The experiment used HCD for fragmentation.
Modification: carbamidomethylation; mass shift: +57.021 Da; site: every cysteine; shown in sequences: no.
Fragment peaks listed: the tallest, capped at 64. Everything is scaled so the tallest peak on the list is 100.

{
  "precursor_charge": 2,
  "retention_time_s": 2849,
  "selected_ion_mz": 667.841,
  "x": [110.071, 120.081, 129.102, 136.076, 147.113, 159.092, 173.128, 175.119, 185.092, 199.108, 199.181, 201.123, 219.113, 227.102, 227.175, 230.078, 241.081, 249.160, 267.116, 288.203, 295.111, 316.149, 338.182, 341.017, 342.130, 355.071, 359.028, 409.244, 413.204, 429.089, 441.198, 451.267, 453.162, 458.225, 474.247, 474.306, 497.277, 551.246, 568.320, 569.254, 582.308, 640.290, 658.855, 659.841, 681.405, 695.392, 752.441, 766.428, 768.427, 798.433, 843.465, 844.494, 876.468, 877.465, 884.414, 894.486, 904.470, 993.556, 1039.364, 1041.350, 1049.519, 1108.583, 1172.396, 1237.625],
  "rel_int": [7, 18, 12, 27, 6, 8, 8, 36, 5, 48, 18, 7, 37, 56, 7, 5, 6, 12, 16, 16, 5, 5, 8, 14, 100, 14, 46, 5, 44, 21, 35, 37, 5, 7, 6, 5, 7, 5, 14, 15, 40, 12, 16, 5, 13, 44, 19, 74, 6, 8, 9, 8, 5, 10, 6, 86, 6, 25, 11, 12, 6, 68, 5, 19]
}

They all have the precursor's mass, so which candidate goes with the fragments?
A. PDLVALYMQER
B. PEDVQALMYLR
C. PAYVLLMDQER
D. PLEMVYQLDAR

Answer B: PEDVQALMYLR.

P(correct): 0.99
Interpreted peaks:
| m/z | ion |
|---|---|
| 136.076 | imm(Y) |
| 175.119 | y1 |
| 199.108 | a2 |
| 227.102 | b2 |
| 267.116 | internal-MY-CO |
| 288.203 | y2 |
| 295.111 | internal-MY |
| 342.130 | b3 |
| 413.204 | a4 |
| 441.198 | b4 |
| 451.267 | y3 |
| 497.277 | y8++ |
| 551.246 | b5-H2O |
| 569.254 | b5 |
| 582.308 | y4 |
| 640.290 | b6 |
| 695.392 | y5 |
| 766.428 | y6 |
| 877.465 | y7-NH3 |
| 884.414 | b8 |
| 894.486 | y7 |
| 993.556 | y8 |
| 1108.583 | y9 |
| 1237.625 | y10 |